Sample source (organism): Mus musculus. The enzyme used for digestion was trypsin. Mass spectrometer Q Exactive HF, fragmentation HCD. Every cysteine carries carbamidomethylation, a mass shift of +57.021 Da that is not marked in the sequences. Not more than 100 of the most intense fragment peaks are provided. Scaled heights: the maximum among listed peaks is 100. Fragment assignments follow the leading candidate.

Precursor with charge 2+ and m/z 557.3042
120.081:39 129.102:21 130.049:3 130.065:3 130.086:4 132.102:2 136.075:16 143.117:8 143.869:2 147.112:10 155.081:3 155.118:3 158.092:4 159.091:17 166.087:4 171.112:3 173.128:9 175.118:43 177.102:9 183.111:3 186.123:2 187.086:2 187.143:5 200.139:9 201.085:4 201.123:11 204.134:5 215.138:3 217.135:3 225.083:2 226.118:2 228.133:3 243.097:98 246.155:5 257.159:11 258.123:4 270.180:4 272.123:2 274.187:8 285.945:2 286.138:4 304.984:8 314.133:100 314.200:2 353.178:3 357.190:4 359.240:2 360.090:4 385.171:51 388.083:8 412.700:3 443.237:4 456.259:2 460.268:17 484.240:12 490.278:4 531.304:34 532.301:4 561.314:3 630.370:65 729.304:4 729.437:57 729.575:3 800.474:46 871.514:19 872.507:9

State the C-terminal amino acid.
Arginine [R].

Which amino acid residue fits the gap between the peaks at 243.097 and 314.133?
Observed 71.036, residue mass 71.037, matched to alanine (A).

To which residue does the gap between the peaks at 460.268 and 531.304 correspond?
That is a gap of 71.036, so it matches alanine (A) (residue mass 71.037).

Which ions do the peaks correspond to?
* 175.118 = y(1) +R
* 274.187 = y(2) +V
* 460.268 = y(3) +W
* 531.304 = y(4) +A
* 630.370 = y(5) +V
* 729.437 = y(6) +V
* 800.474 = y(7) +A
* 871.514 = y(8) +A
* 243.097 = b(2) +[+42.0106]-AE
* 314.133 = b(3) +A
* 385.171 = b(4) +A
* 484.240 = b(5) +V
* 158.092 = y(1)-17
* 257.159 = y(2)-17
* 443.237 = y(3)-17
* 225.083 = b(2)-18
* 286.138 = a(3)
* 143.117 = int. AV-28
* 171.112 = int. AV
* 201.085 = int. EA
* 258.123 = int. AW
* 270.180 = int. AVV
* 272.123 = int. EAA
* 357.190 = int. VAW
* 456.259 = int. VVAW
* 159.091 = imm W

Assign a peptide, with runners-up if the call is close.
[+42.0106]-AEAAVVAWVR
Estimated confidence: 99%
Other candidates: none close

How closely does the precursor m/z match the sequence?
m/z calculated: 557.3062. Resulting error: -3.6 ppm.

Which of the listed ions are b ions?
b2, b3, b4 and b5.